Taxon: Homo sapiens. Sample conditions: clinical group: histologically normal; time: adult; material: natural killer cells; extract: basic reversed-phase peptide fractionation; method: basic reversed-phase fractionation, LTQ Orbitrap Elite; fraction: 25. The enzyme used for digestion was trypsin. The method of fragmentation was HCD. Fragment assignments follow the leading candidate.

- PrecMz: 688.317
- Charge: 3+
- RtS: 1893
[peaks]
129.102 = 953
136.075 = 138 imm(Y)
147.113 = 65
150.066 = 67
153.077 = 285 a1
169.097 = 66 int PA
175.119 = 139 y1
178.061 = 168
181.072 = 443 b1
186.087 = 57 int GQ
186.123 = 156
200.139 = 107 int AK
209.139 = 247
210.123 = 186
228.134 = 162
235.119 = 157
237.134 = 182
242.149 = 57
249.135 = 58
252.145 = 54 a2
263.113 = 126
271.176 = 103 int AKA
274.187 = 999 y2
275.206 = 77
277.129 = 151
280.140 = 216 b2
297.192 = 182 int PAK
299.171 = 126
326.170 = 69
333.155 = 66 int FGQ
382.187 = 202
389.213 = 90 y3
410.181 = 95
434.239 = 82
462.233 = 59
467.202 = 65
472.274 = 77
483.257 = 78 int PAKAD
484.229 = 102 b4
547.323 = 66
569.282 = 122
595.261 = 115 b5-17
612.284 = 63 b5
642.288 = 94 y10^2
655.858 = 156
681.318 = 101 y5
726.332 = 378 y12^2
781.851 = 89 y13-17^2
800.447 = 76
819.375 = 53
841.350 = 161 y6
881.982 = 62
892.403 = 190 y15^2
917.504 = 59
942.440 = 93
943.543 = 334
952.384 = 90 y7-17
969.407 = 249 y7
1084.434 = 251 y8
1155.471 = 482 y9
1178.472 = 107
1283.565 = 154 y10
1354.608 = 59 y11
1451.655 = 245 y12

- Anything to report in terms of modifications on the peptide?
  Yes, it bears carbamylation on the N-terminus and carbamidomethylation on C12.

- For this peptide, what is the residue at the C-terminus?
  Arginine (R).

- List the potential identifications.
  [Carbamyl]-HVFGQPAKADQC[Carbamidomethyl]YEDVR [near certain]